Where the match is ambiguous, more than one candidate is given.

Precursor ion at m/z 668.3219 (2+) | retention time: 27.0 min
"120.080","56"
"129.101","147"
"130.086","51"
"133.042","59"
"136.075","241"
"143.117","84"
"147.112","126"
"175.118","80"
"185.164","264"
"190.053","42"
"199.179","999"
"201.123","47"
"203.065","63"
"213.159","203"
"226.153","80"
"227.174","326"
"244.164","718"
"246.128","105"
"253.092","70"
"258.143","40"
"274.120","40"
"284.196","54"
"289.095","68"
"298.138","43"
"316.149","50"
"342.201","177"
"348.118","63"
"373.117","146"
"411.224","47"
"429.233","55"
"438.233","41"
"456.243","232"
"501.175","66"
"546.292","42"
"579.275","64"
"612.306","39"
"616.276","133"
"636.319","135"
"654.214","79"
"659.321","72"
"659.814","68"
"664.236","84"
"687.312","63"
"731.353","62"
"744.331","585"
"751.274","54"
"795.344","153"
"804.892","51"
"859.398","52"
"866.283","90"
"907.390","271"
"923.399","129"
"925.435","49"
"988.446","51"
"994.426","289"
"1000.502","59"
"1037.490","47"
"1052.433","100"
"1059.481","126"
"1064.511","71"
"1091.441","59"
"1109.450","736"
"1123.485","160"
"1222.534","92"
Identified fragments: 147.112 is y1 +K; 244.164 is y2 +P; 456.243 is y4 +PD; 616.276 is y5 +C[Carbamidomethyl]; 687.312 is y6 +A; 744.331 is y7 +G; 907.390 is y8 +Y; 994.426 is y9 +S; 1109.450 is y10 +D; 1222.534 is y11 +L; 227.174 is b2 +LL; 342.201 is b3 +D; 429.233 is b4 +S; 129.101 is y1-H2O; 130.086 is y1-NH3; 226.153 is y2-H2O; 438.233 is y4-H2O; 1091.441 is y10-H2O; 411.224 is b4-H2O; 199.179 is a2; 203.065 is int(DS); 289.095 is int(GAC[Carbamidomethyl]); 298.138 is int(LDS-H2O); 316.149 is int(LDS); 373.117 is int(C[Carbamidomethyl]PD); 133.042 is imm. C(cam); 136.075 is imm. Y
Candidate: LLDSYGAC[Carbamidomethyl]PDPK
Match probability: 0.90
Mods: carbamidomethylation on C8; Precursor mass error: +8.7 ppm; Bond coverage: 10 of 11; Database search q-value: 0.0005; Measured neutral mass: 1334.629 Da; Stretches of unproven order: P9-D10

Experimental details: organism=Caenorhabditis elegans. The proteins had been digested by trypsin. Acquisition details: instrument Orbitrap Exploris 480, fragmentation HCD.